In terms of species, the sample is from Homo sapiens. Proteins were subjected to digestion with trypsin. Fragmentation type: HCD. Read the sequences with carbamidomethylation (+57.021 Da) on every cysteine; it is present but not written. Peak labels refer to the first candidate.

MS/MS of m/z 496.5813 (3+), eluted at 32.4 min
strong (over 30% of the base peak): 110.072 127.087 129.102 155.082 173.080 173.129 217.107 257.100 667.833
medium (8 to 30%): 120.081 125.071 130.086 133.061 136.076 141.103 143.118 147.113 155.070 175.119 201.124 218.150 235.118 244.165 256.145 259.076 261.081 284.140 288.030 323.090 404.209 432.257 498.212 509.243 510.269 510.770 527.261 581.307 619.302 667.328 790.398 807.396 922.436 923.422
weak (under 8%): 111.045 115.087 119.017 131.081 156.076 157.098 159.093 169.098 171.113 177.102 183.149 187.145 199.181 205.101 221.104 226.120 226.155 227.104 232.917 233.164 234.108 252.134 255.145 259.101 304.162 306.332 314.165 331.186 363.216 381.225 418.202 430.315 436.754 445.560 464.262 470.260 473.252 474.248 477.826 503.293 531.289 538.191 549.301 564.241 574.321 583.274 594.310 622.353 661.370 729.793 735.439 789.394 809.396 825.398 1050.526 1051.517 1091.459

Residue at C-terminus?
K, that is, lysine.

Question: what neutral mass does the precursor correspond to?
Mass (neutral) 1486.722 Da, computed as (m/z − 1.00728) × 3.

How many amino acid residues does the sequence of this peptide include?
Length: 13 residues.

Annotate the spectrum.
147.113 [y1+], 244.165 [y2+], 381.225 [y3+], 510.269 [y4+], 581.307 [y5+], 807.396 [y7+], 404.209 [y7++], 922.436 [y8+], 1050.526 [y9+], 667.328 [y11++], 155.082 [b2+], 252.134 [b3+], 129.102 [y1-H2O+], 130.086 [y1-NH3+], 226.155 [y2-H2O+], 363.216 [y3-H2O+], 789.394 [y7-H2O+], 127.087 [a2+], 527.261 [int PWKD], 564.241 [int PEAEH], 110.072 [H immonium], 159.093 [W immonium]

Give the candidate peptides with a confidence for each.
  GPPWKDPEAEHPK (firm)

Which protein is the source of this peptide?
General transcription factor II-I repeat domain-containing protein 1 (GTF2IRD1, Q9UHL9), residues 90 to 102.